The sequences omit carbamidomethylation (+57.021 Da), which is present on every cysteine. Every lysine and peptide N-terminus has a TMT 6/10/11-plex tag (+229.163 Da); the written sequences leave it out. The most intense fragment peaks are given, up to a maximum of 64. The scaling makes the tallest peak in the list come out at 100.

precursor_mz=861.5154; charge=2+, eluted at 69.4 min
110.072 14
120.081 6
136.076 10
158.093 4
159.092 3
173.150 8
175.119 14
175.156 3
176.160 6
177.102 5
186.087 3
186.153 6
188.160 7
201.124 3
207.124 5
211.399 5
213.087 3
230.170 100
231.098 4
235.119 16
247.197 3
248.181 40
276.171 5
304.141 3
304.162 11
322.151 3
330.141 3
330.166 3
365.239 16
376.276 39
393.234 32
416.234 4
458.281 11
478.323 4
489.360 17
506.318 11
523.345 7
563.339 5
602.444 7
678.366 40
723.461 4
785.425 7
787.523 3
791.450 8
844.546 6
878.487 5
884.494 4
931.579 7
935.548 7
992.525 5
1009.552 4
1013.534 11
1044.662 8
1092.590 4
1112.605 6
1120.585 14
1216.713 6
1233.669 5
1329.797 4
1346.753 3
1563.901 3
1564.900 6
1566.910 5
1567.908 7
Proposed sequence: YLGDLSGGQILK (very high)
Modifications: only the fixed ones
Mass error: +1.9 ppm
Explained intensity: 59%
Bonds covered: 11 of 11
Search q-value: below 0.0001
Protein's organism: Synechococcus elongatus
Neutral mass: 1721.016 Da
Residues whose order the peaks leave open: none
Marked peaks: 136.076 is imm Y, 158.093 is int GQ-28, 186.087 is int GQ, 201.124 is int LS, 230.170 is tag ion, 330.141 is int SGGQ, 365.239 is a1, 376.276 is y1, 393.234 is b1, 478.323 is a2, 489.360 is y2, 506.318 is b2, 563.339 is b3, 602.444 is y3, 678.366 is b4, 787.523 is y5, 791.450 is b5, 844.546 is y6, 878.487 is b6, 931.579 is y7, 992.525 is b8, 1044.662 is y8, 1092.590 is a9, 1120.585 is b9, 1216.713 is y10, 1233.669 is b10, 1329.797 is y11, 1346.753 is b11

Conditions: The sample was prepared from Synechococcus elongatus PCC 7942 = FACHB-805. Proteomic analysis of a Synechococcus elongatus PCC 7942 strain engineered for inducible sucrose secretion, to see how sucrose export changes the proteome. Samples were TMT-labelled and pooled, so the single run holds several conditions mixed together. Sample details: strain: PCC 7942. The proteins were cleaved with trypsin. Which instrument? Q Exactive HF.